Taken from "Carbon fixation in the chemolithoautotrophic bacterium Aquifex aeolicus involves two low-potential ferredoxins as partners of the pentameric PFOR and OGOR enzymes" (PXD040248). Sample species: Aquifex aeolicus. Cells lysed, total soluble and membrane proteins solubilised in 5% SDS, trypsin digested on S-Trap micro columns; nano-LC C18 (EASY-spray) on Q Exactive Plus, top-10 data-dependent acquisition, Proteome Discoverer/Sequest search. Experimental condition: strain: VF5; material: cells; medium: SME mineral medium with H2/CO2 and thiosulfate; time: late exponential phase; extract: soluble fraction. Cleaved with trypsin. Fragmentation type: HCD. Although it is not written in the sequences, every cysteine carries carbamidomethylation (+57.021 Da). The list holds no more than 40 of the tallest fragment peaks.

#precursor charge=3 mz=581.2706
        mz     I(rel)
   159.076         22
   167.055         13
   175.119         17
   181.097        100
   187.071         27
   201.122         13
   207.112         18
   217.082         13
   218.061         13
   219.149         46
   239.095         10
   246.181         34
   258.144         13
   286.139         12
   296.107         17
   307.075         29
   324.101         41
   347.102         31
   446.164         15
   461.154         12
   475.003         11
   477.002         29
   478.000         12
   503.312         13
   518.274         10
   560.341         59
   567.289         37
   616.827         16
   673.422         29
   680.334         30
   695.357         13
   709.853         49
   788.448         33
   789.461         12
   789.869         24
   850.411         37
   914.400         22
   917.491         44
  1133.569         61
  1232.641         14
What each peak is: 1133.57 [y10] | 560.34 [y5] | 709.85 [y13^2+] | 917.49 [y8] | 324.10 [b2] | 567.29 [y10^2+] | 246.18 [y2] | 788.45 [y7] | 347.10 [internal CGE] | 673.42 [y6] | 187.07 [internal GE] | 789.87 [y14^2+] | 159.08 [internal GE-CO] | 296.11 [a2] | 616.83 [y11^2+] | 1232.64 [y11] | 218.06 [internal CG] | 258.14 [internal KE] | 503.31 [y4] | 217.08 [internal SE] | 286.14 [internal GEV] | 461.15 [internal SEED]
Candidate: YCGEVSEEDIGKEVK, 0.99
Formula: C73H116N18O29S | Theoretical neutral mass: 1740.7876 Da | Precursor mass error: +1.3 ppm | Intensity explained: 58% | Bonds covered: 10 of 14 | Protein match: Aspartate--tRNA(Asp/Asn) ligase (aspS, O67589) | Location: 13-27 | Organism: Aquifex aeolicus | Order taken from the database: G3-E4, S6-E7, K12-E13, V14-K15